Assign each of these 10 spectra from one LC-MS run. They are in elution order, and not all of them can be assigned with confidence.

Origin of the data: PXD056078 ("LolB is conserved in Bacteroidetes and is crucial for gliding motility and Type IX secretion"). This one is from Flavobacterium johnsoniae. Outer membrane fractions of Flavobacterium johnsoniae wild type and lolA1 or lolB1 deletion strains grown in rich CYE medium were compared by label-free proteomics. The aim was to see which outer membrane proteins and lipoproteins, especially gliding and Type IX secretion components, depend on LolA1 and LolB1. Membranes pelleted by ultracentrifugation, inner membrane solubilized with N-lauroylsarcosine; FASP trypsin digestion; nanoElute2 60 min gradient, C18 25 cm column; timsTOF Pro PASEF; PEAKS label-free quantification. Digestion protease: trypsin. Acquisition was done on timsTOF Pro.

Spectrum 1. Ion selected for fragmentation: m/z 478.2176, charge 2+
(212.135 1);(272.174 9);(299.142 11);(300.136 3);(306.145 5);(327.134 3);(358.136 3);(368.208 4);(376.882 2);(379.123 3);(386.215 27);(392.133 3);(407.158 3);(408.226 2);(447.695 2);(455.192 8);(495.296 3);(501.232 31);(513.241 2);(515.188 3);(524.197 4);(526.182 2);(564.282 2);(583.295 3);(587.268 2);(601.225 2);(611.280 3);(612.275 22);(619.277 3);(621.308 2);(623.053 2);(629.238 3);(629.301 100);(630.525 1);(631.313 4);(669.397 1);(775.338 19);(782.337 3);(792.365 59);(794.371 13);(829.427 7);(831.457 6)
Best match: YYQDNPR (0.99)
Chemical formula: C42H58N12O14 | Theoretical neutral mass: 954.4195 Da | Bond coverage: 5 of 6 | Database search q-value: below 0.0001 | Precursor neutral mass: 954.421 Da
Assignments:
m/z 272.174: y2
m/z 299.142: a2
m/z 306.145: y5-H2O^2+
m/z 327.134: b2
m/z 358.136: QDN internal
m/z 386.215: y3
m/z 407.158: YQD internal
m/z 455.192: b3
m/z 612.275: y5-NH3
m/z 629.301: y5
m/z 775.338: y6-NH3
m/z 792.365: y6

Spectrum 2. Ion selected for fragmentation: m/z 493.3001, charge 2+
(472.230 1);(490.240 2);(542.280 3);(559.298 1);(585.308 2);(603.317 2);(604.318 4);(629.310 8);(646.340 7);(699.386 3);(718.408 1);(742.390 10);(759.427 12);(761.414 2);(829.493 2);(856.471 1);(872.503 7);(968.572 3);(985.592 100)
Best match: IIISGGNRR (0.50); LIISGGNRR (0.50)
The I/L forms fit the peaks equally well.
Precursor neutral mass: 984.586 Da
Assignments, taking the likeliest candidate:
m/z 542.280: y5-NH3
m/z 559.298: y5
m/z 629.310: y6-NH3
m/z 646.340: y6
m/z 742.390: y7-NH3
m/z 759.427: y7
m/z 872.503: y8
m/z 985.592: precursor

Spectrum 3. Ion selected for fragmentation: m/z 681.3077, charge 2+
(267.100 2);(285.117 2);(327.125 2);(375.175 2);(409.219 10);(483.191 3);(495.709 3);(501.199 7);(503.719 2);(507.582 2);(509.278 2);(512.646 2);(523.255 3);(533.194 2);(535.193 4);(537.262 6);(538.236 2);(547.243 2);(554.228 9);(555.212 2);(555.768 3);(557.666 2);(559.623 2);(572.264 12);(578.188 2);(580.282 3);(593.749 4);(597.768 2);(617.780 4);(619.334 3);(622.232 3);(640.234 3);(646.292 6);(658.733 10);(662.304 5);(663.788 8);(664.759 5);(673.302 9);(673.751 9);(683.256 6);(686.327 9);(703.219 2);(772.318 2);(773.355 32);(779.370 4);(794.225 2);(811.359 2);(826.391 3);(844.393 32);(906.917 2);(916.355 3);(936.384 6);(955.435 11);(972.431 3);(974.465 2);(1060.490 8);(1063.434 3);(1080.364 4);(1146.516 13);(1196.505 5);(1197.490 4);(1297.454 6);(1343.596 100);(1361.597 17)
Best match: QSSSQASNYSFR (0.90)
Chemical formula: C56H84N18O22 | Theoretical neutral mass: 1360.6008 Da | Bond coverage: 5 of 11 | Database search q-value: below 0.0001 | Precursor neutral mass: 1360.601 Da
Assignments:
m/z 285.117: b3-H2O
m/z 409.219: y3
m/z 686.327: y5
m/z 772.318: b8-H2O
m/z 773.355: y6
m/z 826.391: y7-H2O
m/z 844.393: y7
m/z 1146.516: y10

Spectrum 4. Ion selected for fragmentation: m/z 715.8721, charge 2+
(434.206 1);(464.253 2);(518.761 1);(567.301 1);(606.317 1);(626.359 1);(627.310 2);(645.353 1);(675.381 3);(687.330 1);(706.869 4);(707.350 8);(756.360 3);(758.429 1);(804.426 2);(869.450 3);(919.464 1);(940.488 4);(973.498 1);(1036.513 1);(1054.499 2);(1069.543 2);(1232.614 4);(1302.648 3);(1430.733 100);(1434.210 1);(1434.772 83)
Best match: KAYQAIEYSVMK (0.90)
Chemical formula: C65H103N15O19S | Theoretical neutral mass: 1429.7275 Da | Bond coverage: 6 of 11 | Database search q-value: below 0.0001 | Precursor neutral mass: 1429.730 Da
Assignments:
m/z 464.253: y4
m/z 518.761: b9-H2O^2+
m/z 627.310: y5
m/z 675.381: b6
m/z 706.869: precursor-H2O^2+
m/z 707.350: precursor-NH3^2+
m/z 756.360: y6
m/z 804.426: b7
m/z 869.450: y7
m/z 940.488: y8
m/z 1036.513: b9-H2O
m/z 1302.648: y11
m/z 1430.733: precursor

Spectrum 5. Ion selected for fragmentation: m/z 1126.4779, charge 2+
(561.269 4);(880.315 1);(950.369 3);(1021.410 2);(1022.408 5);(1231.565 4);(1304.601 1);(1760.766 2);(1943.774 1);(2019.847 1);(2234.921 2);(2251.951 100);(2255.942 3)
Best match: MTSGDQQMAAPQQEGMPDMAK (0.90)
Chemical formula: C89H146N26O34S4 | Theoretical neutral mass: 2250.9378 Da | Bond coverage: 5 of 20 | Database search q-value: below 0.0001 | Precursor neutral mass: 2250.941 Da
Assignments:
m/z 561.269: y5
m/z 950.369: b9
m/z 1021.410: b10
m/z 1231.565: y11
m/z 1760.766: y16
m/z 2019.847: y19
m/z 2251.951: precursor

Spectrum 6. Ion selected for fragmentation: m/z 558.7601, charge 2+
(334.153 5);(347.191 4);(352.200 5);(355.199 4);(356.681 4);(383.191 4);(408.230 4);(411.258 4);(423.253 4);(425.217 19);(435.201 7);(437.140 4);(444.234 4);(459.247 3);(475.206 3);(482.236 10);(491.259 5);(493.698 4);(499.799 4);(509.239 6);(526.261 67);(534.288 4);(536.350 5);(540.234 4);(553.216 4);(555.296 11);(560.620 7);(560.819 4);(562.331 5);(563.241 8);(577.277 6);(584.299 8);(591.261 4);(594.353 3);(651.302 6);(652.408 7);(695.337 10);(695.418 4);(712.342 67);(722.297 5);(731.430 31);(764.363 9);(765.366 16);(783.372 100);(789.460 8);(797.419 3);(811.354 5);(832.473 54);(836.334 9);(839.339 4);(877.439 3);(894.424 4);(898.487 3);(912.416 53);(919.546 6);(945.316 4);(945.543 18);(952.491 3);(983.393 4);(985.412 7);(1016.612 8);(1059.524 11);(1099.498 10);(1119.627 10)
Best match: GFEAWTSYR (0.99)
Chemical formula: C52H69N13O15 | Theoretical neutral mass: 1115.5036 Da | Bond coverage: 5 of 8 | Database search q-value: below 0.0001 | Precursor neutral mass: 1115.506 Da
Assignments:
m/z 356.681: y5^2+
m/z 383.191: y6-H2O^2+
m/z 425.217: y3
m/z 509.239: y4-NH3
m/z 526.261: y4
m/z 591.261: b5
m/z 712.342: y5
m/z 765.366: y6-H2O
m/z 783.372: y6
m/z 894.424: y7-H2O
m/z 912.416: y7

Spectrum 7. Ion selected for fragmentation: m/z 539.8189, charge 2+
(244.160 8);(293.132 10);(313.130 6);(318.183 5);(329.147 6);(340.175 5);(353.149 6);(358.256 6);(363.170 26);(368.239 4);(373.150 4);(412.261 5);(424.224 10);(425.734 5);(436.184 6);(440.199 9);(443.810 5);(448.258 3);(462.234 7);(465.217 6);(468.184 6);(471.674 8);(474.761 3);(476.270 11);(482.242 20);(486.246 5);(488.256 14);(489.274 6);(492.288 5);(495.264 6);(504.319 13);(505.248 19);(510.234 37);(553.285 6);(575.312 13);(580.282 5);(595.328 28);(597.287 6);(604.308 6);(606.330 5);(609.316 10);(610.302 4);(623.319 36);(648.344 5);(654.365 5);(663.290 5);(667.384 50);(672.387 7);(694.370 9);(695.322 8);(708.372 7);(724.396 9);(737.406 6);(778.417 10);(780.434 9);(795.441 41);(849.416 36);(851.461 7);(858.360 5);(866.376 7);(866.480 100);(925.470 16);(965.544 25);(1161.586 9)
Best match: LVAQYFIPK (0.99)
Chemical formula: C54H83N11O12 | Theoretical neutral mass: 1077.6223 Da | Bond coverage: 5 of 8 | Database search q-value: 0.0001 | Precursor neutral mass: 1077.623 Da
Assignments:
m/z 363.170: AQY internal
m/z 412.261: b4
m/z 424.224: YFI internal
m/z 462.234: VAQY internal
m/z 474.761: y8-NH3^2+
m/z 504.319: y4
m/z 510.234: AQYF internal
m/z 575.312: b5
m/z 667.384: y5
m/z 778.417: y6-NH3
m/z 795.441: y6
m/z 866.480: y7
m/z 965.544: y8

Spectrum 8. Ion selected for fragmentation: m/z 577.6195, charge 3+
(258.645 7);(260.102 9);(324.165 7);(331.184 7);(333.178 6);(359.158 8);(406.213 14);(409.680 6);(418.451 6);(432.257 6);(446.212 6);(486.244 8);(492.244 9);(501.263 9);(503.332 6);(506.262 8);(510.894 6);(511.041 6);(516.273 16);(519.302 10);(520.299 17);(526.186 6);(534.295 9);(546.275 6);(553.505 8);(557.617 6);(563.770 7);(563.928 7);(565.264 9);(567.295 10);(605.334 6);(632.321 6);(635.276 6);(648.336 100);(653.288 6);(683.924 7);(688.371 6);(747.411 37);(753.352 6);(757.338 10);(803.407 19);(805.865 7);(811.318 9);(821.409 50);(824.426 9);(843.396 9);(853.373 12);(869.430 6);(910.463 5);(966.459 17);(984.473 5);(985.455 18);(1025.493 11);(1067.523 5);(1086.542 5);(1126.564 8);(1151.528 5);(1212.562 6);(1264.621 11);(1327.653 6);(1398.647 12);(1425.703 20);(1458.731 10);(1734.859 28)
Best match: IGVYTATDYVEIMQK (0.90)
Chemical formula: C78H123N17O25S | Theoretical neutral mass: 1729.8597 Da | Bond coverage: 8 of 14 | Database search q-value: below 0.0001 | Precursor neutral mass: 1729.837 Da
Assignments:
m/z 406.213: y3
m/z 516.273: b5-H2O
m/z 519.302: y4
m/z 534.295: b5
m/z 563.770: y9^2+
m/z 605.334: b6
m/z 648.336: y5
m/z 688.371: b7-H2O
m/z 747.411: y6
m/z 803.407: b8-H2O
m/z 821.409: b8
m/z 910.463: y7
m/z 966.459: b9-H2O
m/z 984.473: b9
m/z 1025.493: y8
m/z 1126.564: y9
m/z 1212.562: b11

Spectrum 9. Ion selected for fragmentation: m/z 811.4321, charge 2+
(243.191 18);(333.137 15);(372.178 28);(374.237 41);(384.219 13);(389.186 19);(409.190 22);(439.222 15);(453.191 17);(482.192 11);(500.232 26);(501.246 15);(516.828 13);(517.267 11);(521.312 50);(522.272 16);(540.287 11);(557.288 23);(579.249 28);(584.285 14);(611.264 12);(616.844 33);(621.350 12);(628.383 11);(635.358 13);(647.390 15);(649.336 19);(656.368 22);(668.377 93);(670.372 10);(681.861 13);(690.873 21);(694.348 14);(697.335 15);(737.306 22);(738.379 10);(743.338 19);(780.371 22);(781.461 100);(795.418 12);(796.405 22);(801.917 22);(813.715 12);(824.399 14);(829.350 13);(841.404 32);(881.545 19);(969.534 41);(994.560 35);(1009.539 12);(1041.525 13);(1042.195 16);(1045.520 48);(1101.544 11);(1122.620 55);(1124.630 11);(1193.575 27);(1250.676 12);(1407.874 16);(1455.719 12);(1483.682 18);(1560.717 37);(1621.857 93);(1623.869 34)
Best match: LEEQQNVLFFNIK (0.99)
Chemical formula: C75H116N18O22 | Theoretical neutral mass: 1620.8512 Da | Bond coverage: 7 of 12 | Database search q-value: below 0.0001 | Precursor neutral mass: 1620.850 Da
Assignments:
m/z 372.178: b3
m/z 374.237: y3
m/z 500.232: b4
m/z 521.312: y4
m/z 522.272: LFFN internal
m/z 611.264: b5-NH3
m/z 668.377: y5
m/z 681.861: y11-NH3^2+
m/z 781.461: y6
m/z 841.404: b7
m/z 994.560: y8
m/z 1101.544: b9
m/z 1122.620: y9
m/z 1250.676: y10
m/z 1621.857: precursor

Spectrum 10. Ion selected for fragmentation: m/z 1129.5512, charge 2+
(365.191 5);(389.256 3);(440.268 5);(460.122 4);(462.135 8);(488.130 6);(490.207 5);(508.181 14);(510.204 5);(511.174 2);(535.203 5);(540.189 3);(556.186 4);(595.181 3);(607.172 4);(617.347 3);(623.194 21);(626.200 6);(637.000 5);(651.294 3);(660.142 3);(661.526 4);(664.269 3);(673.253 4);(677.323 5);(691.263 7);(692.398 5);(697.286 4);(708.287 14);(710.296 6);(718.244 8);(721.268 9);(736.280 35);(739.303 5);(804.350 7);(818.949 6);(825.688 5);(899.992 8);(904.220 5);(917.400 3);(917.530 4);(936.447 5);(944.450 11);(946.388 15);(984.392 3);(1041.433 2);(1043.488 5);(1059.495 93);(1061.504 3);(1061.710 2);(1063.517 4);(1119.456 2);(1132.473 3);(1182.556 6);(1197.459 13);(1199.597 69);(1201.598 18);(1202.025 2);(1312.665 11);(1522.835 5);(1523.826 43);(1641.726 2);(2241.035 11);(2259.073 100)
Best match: DNDDYLPLIPANNWNNTIR (0.45); DNDDYLPLIPANNWNNTLR (0.45)
The I/L forms fit the peaks equally well.
Precursor neutral mass: 2257.088 Da
Assignments, taking the likeliest candidate:
m/z 389.256: y3
m/z 460.122: b4
m/z 617.347: y5
m/z 623.194: b5
m/z 708.287: a6
m/z 736.280: b6
m/z 899.992: y15^2+
m/z 1059.495: b9
m/z 1063.517: y18-NH3^2+
m/z 1182.556: y10-NH3
m/z 1199.597: y10
m/z 1312.665: y11
m/z 1522.835: y13
m/z 1641.726: b14